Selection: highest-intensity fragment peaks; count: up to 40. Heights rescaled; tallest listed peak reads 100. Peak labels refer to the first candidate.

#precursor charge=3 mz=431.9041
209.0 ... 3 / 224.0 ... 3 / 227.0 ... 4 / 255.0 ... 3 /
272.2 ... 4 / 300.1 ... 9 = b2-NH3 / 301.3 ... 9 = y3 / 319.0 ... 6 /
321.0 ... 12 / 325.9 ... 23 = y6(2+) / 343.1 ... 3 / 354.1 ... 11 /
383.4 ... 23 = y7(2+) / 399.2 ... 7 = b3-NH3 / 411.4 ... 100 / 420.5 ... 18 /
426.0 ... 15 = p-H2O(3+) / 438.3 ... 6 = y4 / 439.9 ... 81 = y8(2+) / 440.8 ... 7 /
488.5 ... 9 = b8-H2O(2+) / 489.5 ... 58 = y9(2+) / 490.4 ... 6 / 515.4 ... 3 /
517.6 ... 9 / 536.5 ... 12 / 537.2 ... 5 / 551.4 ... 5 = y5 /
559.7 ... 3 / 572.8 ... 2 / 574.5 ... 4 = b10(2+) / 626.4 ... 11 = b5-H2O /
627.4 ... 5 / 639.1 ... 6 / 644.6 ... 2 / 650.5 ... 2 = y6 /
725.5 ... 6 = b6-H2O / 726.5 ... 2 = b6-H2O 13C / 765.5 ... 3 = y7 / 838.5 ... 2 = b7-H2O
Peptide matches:
  (+57.02)-QMVIDVLHPGK 65%
  another sequence or form 35%
Measured neutral mass: 1292.690 Da

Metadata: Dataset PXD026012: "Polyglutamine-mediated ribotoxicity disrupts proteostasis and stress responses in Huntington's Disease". Organisms in this study: Homo sapiens and Mus musculus. Sample conditions: method: CID, ion trap MS/MS peak list (MaxQuant). The proteins had been digested by trypsin. Fragment m/z values are accurate only to about 0.5.